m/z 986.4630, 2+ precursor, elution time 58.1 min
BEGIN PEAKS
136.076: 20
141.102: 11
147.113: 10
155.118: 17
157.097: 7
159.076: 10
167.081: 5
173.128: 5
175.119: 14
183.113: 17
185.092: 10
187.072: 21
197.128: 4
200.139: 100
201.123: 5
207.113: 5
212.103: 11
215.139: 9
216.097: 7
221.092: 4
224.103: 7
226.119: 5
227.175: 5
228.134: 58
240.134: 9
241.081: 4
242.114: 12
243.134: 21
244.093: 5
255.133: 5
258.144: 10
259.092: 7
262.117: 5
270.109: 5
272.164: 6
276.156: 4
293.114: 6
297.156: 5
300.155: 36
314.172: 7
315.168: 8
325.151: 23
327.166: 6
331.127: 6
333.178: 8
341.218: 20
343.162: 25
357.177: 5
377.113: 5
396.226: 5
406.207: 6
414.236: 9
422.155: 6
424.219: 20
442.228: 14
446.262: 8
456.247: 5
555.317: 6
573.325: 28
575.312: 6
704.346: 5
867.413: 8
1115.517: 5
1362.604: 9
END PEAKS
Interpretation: NILEASFNTDYEEIE(+57.02)K
Confidence: 0.70
Measured neutral mass: 1970.911 Da
Assignments: 136.076: imm. Y; 147.113: y1; 200.139: a2; 228.134: b2; 314.172: int. LEA; 315.168: y2-H2O; 331.127: int. NTD; 333.178: y2; 341.218: b3; 422.155: int. YEE; 446.262: y3; 704.346: y5; 867.413: y6

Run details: Proteins were cut into peptides with trypsin. Fragmented using HCD.